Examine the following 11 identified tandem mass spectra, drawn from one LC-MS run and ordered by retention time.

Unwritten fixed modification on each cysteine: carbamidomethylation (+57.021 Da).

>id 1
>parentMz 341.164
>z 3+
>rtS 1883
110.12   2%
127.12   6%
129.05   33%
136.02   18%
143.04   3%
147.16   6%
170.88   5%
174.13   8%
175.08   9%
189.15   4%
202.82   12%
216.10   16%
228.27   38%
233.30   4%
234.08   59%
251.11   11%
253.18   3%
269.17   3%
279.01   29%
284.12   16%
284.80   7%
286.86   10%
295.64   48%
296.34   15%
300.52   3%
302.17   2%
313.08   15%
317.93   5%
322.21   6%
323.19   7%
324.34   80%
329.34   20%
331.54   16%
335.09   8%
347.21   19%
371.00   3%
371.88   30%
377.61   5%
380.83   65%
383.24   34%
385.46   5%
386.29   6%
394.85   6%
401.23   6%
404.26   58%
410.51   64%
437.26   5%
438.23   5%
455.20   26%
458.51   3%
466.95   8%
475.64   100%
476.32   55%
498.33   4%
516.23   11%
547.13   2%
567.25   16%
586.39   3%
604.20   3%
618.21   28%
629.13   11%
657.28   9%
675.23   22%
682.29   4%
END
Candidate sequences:
#1 AMHDYGLSK: very strong
PTMs: none
Theoretical neutral mass: 1020.4699 Da
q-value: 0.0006
Observed mass: 1020.470 Da
Peak identities:
m/z 147.16: y1
m/z 234.08: y2
m/z 347.21: y3
m/z 174.13: y3²⁺
m/z 404.26: y4
m/z 202.82: y4²⁺
m/z 567.25: y5
m/z 284.12: y5²⁺
m/z 682.29: y6
m/z 410.51: y7²⁺
m/z 475.64: y8²⁺
m/z 455.20: b4
m/z 228.27: b4²⁺
m/z 618.21: b5
m/z 675.23: b6
m/z 394.85: b7²⁺
m/z 438.23: b8²⁺
m/z 129.05: y1-H2O
m/z 216.10: y2-H2O
m/z 322.21: b3-H2O
m/z 175.08: a2
m/z 110.12: H immonium
m/z 136.02: Y immonium

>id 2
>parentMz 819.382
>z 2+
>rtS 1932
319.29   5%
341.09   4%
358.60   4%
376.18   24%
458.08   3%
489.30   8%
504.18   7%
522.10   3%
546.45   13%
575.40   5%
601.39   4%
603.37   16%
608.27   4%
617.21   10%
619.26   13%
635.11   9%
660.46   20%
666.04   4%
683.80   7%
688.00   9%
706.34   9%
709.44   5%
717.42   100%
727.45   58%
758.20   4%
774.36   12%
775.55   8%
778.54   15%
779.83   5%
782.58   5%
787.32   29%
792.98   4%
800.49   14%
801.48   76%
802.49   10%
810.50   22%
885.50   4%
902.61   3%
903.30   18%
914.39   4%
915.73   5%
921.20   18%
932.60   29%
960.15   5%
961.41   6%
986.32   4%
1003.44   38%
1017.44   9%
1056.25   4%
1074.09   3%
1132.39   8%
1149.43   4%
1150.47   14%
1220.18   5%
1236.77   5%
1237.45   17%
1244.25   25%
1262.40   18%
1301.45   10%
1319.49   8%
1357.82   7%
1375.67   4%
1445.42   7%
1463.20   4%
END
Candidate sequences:
#1 AISESM[+15.9949]ANTGGGGLGGSR: very strong
PTMs: oxidation on M6
Theoretical neutral mass: 1636.7475 Da
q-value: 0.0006
Observed mass: 1636.749 Da
Peak identities:
m/z 319.29: y3
m/z 376.18: y4
m/z 489.30: y5
m/z 546.45: y6
m/z 603.37: y7
m/z 660.46: y8
m/z 717.42: y9
m/z 932.60: y11
m/z 1003.44: y12
m/z 1150.47: y13
m/z 1237.45: y14
m/z 619.26: y14²⁺
m/z 683.80: y15²⁺
m/z 727.45: y16²⁺
m/z 635.11: b6
m/z 706.34: b7
m/z 921.20: b9
m/z 1149.43: b13
m/z 1262.40: b14
m/z 1319.49: b15
m/z 800.49: y10-H2O
m/z 801.48: y10-NH3
m/z 914.39: y11-H2O
m/z 986.32: y12-NH3
m/z 617.21: b6-H2O
m/z 903.30: b9-H2O
m/z 961.41: b10-NH3
m/z 1017.44: b11-H2O
m/z 1132.39: b13-NH3
m/z 1301.45: b15-H2O
m/z 810.50: precursor-H2O²⁺
m/z 802.49: y10-NH3 13C

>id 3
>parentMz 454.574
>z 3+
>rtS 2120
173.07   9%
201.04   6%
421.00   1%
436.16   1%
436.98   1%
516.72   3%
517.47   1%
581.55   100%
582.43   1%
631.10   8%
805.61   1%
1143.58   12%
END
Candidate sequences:
#1 TVENLKDCGVVK: strong
PTMs: only the fixed ones
Theoretical neutral mass: 1360.7021 Da
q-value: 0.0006
Observed mass: 1360.700 Da
Peak identities:
m/z 805.61: y7
m/z 516.72: y9²⁺
m/z 581.55: y10²⁺
m/z 631.10: y11²⁺
m/z 201.04: b2
m/z 1143.58: y10-H2O
m/z 173.07: a2 or y3²⁺

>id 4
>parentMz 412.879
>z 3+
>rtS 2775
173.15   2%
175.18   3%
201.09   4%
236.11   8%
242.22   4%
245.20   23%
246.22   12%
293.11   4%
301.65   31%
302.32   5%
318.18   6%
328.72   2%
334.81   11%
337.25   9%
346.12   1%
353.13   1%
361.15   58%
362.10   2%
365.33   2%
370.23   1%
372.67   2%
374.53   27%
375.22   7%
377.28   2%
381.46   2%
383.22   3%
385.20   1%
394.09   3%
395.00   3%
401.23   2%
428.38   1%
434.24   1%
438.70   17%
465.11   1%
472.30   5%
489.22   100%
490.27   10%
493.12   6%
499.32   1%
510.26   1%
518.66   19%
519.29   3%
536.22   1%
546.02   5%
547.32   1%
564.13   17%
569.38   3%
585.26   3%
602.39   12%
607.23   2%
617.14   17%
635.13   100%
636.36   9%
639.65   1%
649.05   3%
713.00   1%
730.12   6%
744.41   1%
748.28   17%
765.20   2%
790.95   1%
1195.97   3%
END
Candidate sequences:
#1 VTYEAALQDAR: very strong
PTMs: none
Theoretical neutral mass: 1235.6146 Da
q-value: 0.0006
Observed mass: 1235.615 Da
Peak identities:
m/z 175.18: y1
m/z 361.15: y3
m/z 489.22: y4
m/z 245.20: y4²⁺
m/z 602.39: y5
m/z 301.65: y5²⁺
m/z 337.25: y6²⁺
m/z 518.66: y9²⁺
m/z 569.38: y10²⁺
m/z 201.09: b2
m/z 493.12: b4
m/z 564.13: b5
m/z 635.13: b6
m/z 318.18: b6²⁺
m/z 748.28: b7
m/z 374.53: b7²⁺
m/z 438.70: b8²⁺
m/z 585.26: y5-NH3
m/z 617.14: b6-H2O
m/z 362.10: y3 13C
m/z 490.27: y4 13C

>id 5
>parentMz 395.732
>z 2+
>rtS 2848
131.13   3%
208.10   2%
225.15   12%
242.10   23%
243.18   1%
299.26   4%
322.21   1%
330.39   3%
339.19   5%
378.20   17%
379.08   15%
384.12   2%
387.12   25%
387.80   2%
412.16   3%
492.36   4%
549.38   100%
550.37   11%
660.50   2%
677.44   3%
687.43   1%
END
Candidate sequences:
#1 LQGLGFR: very strong
PTMs: none
Theoretical neutral mass: 789.4497 Da
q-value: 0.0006
Observed mass: 789.449 Da
Peak identities:
m/z 322.21: y2
m/z 492.36: y4
m/z 549.38: y5
m/z 677.44: y6
m/z 339.19: y6²⁺
m/z 242.10: b2
m/z 299.26: b3
m/z 412.16: b4
m/z 225.15: b2-NH3
m/z 550.37: y5 13C

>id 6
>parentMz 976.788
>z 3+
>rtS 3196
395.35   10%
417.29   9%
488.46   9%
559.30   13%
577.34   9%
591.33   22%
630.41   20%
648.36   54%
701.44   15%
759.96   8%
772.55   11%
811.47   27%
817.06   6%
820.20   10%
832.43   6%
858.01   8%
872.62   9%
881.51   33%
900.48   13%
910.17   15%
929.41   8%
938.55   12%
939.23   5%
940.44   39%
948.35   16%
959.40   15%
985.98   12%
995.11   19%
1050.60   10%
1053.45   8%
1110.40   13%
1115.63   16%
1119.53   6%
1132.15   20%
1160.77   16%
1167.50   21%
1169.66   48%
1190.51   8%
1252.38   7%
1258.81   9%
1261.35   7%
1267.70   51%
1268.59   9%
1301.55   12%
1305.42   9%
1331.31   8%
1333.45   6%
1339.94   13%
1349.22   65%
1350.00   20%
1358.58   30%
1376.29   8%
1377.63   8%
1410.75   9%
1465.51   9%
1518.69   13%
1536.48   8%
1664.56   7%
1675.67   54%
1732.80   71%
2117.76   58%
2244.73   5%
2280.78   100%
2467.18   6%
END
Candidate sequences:
#1 RSGYGPGSGSAAAAAAGEGGEGGIEYGPVYGR: strong
PTMs: none
Theoretical neutral mass: 2927.3434 Da
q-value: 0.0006
Observed mass: 2927.342 Da
Peak identities:
m/z 395.35: y3
m/z 591.33: y5
m/z 648.36: y6
m/z 811.47: y7
m/z 940.44: y8
m/z 1053.45: y9
m/z 1110.40: y10
m/z 1167.50: y11
m/z 1410.75: y14
m/z 1119.53: b13
m/z 1190.51: b14
m/z 1518.69: b18
m/z 759.96: b18²⁺
m/z 817.06: b20²⁺
m/z 881.51: b21²⁺
m/z 910.17: b22²⁺
m/z 938.55: b23²⁺
m/z 995.11: b24²⁺
m/z 2117.76: b25
m/z 1169.66: b27²⁺
m/z 1267.70: b29²⁺
m/z 1349.22: b30²⁺
m/z 630.41: y6-H2O
m/z 959.40: b11-H2O
m/z 872.62: b21-H2O²⁺
m/z 929.41: b23-H2O²⁺
m/z 985.98: b24-H2O²⁺
m/z 1050.60: b25-H2O²⁺
m/z 1132.15: b26-H2O²⁺
m/z 1160.77: b27-H2O²⁺
m/z 1258.81: b29-H2O²⁺
m/z 1377.63: b31²⁺ or y31-H2O²⁺

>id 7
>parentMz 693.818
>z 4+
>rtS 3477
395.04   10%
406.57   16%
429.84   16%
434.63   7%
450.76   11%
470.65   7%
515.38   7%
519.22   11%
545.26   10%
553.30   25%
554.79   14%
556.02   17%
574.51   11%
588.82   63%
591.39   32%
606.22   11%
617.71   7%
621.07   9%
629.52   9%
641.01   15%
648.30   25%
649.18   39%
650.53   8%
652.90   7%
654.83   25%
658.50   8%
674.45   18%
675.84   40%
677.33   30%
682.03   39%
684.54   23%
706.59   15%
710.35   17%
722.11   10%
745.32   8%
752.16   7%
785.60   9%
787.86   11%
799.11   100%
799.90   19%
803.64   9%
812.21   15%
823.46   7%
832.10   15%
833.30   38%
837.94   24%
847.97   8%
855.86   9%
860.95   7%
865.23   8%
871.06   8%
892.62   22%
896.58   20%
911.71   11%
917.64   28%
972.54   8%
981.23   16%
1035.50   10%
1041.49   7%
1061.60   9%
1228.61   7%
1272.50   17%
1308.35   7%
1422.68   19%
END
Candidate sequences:
#1 SGYGPGSGSAAAAAAGEGGEGGIEYGPVYGR: strong
PTMs: none
Theoretical neutral mass: 2771.2423 Da
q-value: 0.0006
Observed mass: 2771.243 Da
Peak identities:
m/z 395.04: y3
m/z 591.39: y5
m/z 648.30: y6
m/z 470.65: y8²⁺
m/z 556.02: y10²⁺
m/z 649.18: y12²⁺
m/z 677.33: y13²⁺
m/z 799.11: y16²⁺
m/z 519.22: b6
m/z 606.22: b7
m/z 892.62: b11
m/z 588.82: b15²⁺
m/z 617.71: b16²⁺
m/z 682.03: b17²⁺
m/z 710.35: b18²⁺
m/z 803.64: b20²⁺
m/z 832.10: b21²⁺
m/z 1035.50: y9-H2O
m/z 896.58: y19-H2O²⁺
m/z 972.54: b24-H2O²⁺

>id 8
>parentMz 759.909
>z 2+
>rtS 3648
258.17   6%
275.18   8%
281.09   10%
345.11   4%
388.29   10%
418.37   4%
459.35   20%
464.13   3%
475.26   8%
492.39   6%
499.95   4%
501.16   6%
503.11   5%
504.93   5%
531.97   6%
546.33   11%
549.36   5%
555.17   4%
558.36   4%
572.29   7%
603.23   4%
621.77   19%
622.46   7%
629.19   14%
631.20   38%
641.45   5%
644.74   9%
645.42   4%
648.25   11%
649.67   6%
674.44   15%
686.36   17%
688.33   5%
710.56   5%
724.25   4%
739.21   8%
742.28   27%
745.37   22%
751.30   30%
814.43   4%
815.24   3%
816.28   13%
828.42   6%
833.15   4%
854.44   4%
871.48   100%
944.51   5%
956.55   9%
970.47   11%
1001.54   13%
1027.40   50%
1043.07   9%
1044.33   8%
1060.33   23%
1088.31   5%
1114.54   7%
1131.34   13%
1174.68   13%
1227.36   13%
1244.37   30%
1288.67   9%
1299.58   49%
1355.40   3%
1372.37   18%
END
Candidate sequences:
#1 VMNFGVGQNIAIQK: very strong
PTMs: none
Theoretical neutral mass: 1517.8024 Da
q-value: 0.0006
Observed mass: 1517.803 Da
Peak identities:
m/z 275.18: y2
m/z 388.29: y3
m/z 459.35: y4
m/z 572.29: y5
m/z 686.36: y6
m/z 814.43: y7
m/z 871.48: y8
m/z 970.47: y9
m/z 1027.40: y10
m/z 1174.68: y11
m/z 1288.67: y12
m/z 644.74: y12²⁺
m/z 710.56: y13²⁺
m/z 345.11: b3
m/z 492.39: b4
m/z 549.36: b5
m/z 648.25: b6
m/z 833.15: b8
m/z 1060.33: b10
m/z 1131.34: b11
m/z 1244.37: b12
m/z 258.17: y2-NH3
m/z 555.17: y5-NH3
m/z 854.44: y8-NH3
m/z 475.26: b4-NH3
m/z 531.97: b5-NH3
m/z 631.20: b6-NH3
m/z 688.33: b7-NH3
m/z 816.28: b8-NH3
m/z 1114.54: b11-NH3
m/z 464.13: a4
m/z 751.30: precursor-H2O²⁺

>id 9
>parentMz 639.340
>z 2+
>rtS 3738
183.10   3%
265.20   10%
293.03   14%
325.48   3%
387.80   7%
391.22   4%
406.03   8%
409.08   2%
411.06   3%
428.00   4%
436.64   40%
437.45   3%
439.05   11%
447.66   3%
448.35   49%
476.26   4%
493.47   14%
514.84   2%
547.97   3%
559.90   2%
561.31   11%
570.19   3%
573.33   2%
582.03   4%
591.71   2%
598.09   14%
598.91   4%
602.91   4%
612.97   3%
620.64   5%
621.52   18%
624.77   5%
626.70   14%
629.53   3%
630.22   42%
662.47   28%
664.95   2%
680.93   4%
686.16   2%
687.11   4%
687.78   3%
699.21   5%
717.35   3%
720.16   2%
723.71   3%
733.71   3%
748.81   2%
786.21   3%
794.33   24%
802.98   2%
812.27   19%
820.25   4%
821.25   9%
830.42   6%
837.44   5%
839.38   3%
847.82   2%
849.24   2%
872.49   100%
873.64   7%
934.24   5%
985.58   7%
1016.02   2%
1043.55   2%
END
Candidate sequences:
#1 EYLPITLGSER: very strong
PTMs: none
Theoretical neutral mass: 1276.6663 Da
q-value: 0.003
Observed mass: 1276.665 Da
Peak identities:
m/z 391.22: y3
m/z 448.35: y4
m/z 561.31: y5
m/z 662.47: y6
m/z 872.49: y8
m/z 436.64: y8²⁺
m/z 985.58: y9
m/z 493.47: y9²⁺
m/z 293.03: b2
m/z 717.35: b6
m/z 830.42: b7
m/z 812.27: b7-H2O
m/z 265.20: a2
m/z 630.22: precursor-H2O²⁺
m/z 873.64: y8 13C

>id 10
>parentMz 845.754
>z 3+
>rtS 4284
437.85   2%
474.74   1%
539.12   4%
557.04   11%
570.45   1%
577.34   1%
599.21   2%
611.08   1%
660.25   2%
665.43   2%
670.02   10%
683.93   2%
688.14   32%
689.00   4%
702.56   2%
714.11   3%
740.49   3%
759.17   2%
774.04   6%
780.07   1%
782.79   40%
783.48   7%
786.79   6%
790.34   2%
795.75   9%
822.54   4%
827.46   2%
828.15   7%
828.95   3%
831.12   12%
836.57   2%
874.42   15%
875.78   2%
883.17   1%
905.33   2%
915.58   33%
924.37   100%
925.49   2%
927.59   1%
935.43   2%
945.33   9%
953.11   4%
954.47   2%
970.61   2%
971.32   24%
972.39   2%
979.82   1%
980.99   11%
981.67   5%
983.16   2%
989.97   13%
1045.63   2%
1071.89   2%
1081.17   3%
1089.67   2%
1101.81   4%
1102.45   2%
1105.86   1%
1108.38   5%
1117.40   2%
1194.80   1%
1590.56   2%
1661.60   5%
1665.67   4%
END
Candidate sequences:
#1 VADASIMPSVPSGNTYAPTVMIGEK: strong
PTMs: none
Theoretical neutral mass: 2534.2397 Da
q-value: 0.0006
Observed mass: 2534.240 Da
Peak identities:
m/z 874.42: y8
m/z 945.33: y9
m/z 1108.38: y10
m/z 782.79: y15²⁺
m/z 924.37: y18²⁺
m/z 989.97: y19²⁺
m/z 557.04: b6
m/z 688.14: b7
m/z 971.32: b10
m/z 714.11: b15²⁺
m/z 1590.56: b16
m/z 795.75: b16²⁺
m/z 1661.60: b17
m/z 831.12: b17²⁺
m/z 1045.63: b21²⁺
m/z 1101.81: b22²⁺
m/z 915.58: y18-H2O²⁺
m/z 980.99: y19-H2O²⁺
m/z 539.12: b6-H2O
m/z 670.02: b7-H2O
m/z 786.79: b16-H2O²⁺
m/z 689.00: b7 13C
m/z 972.39: b10 13C

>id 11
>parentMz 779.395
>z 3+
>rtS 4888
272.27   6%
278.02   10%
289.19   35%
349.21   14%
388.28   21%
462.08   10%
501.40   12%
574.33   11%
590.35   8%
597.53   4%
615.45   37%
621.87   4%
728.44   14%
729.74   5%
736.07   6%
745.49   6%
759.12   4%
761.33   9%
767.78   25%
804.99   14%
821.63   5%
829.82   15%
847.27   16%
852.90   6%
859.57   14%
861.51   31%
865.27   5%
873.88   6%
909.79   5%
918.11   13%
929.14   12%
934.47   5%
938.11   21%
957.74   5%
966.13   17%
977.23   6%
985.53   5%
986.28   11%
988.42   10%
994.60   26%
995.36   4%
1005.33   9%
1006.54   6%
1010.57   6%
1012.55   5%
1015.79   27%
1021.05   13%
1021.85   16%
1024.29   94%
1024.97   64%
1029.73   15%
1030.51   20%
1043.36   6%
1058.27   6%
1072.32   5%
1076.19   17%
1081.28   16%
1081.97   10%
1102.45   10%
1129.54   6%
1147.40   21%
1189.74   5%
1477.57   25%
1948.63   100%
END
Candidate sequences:
#1 NYALQSGLSAAASNEMLNLVNR: very strong
PTMs: none
Theoretical neutral mass: 2335.1590 Da
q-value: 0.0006
Observed mass: 2335.163 Da
Peak identities:
m/z 289.19: y2
m/z 388.28: y3
m/z 501.40: y4
m/z 615.45: y5
m/z 728.44: y6
m/z 859.57: y7
m/z 1102.45: y9
m/z 1189.74: y10
m/z 745.49: y14²⁺
m/z 873.88: y17²⁺
m/z 938.11: y18²⁺
m/z 994.60: y19²⁺
m/z 1030.51: y20²⁺
m/z 278.02: b2
m/z 349.21: b3
m/z 462.08: b4
m/z 590.35: b5
m/z 847.27: b8
m/z 934.47: b9
m/z 1005.33: b10
m/z 1147.40: b12
m/z 574.33: b12²⁺
m/z 1477.57: b15
m/z 804.99: b16²⁺
m/z 861.51: b17²⁺
m/z 1948.63: b19
m/z 1024.29: b20²⁺
m/z 1081.97: b21²⁺
m/z 272.27: y2-NH3
m/z 621.87: y11-H2O²⁺
m/z 821.63: y16-H2O²⁺
m/z 929.14: y18-H2O²⁺
m/z 985.53: y19-H2O²⁺
m/z 1021.05: y20-H2O²⁺
m/z 1129.54: b12-H2O
m/z 966.13: b19-H2O²⁺
m/z 1015.79: b20-H2O²⁺
m/z 988.42: y8 or b10-NH3

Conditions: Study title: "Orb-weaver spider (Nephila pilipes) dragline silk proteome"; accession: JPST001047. Organism(s): Nephila pilipes. Proteomic characterisation of dragline silk from the orb-weaver spider Nephila pilipes. Three silk samples were each analysed in three repeated injections; there are no experimental groups. Conditions of this sample: material: dragline silk. The enzyme used for digestion was trypsin. The experiment used LTQ Orbitrap as its mass spectrometer. Expect fragment mass errors of up to 0.5 m/z.